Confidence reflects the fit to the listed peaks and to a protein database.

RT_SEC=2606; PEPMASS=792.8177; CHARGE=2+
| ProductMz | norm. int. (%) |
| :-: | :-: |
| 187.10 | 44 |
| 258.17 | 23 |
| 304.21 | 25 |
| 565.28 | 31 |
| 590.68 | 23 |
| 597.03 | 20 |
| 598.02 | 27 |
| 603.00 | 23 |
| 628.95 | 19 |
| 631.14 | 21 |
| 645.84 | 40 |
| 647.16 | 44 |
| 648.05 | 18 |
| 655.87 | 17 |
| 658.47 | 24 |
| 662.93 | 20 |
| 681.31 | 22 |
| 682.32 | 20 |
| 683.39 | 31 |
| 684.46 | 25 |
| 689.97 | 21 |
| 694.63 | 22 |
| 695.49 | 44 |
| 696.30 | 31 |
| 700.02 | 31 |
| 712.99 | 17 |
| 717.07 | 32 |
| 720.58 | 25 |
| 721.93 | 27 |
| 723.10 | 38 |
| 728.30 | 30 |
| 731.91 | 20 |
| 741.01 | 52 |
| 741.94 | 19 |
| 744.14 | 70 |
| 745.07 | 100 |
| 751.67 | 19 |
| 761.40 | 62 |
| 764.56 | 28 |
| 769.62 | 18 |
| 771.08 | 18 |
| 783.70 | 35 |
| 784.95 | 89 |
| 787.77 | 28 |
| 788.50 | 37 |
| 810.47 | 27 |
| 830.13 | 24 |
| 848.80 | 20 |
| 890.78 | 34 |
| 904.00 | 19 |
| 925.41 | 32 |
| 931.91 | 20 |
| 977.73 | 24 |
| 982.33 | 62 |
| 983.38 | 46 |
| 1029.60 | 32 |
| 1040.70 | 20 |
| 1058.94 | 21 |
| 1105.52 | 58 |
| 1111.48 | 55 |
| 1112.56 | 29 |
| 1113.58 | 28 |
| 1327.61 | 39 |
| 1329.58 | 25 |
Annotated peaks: y2+ +ER (304.21), y5+ +DFD (681.31), y6+ +E (810.47), y7+ +D (925.41), y8+ +G (982.33), y9+ +E (1111.48), y11+ +SE (1327.61), y12++ +A (700.02), b2+ +SV (187.10), b3+ +A (258.17), precursor-H2O++ (783.70), y8+ 13C (983.38), y9+ 13C (1112.56)
Best hit: SVASEEGDEDFDER 99%
PTMs: none
Formula: C63H93N17O31
Calculated monoisotopic mass: 1583.6223 Da
Error: -0.9 ppm
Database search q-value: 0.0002
Precursor neutral mass: 1583.621 Da

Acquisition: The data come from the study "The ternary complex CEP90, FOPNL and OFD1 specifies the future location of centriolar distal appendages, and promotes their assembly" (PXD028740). The analysed material came from Homo sapiens. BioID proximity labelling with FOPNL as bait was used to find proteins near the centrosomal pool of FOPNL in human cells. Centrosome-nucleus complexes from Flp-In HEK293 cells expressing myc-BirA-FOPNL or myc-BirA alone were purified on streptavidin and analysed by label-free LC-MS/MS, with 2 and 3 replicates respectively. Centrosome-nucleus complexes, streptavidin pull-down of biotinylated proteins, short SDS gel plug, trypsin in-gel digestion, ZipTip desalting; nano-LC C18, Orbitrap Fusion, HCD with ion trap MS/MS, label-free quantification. The proteins underwent trypsin digestion. Spectra were recorded on Orbitrap Fusion using CID fragmentation. The fragment scans are low resolution (about ±0.5 m/z).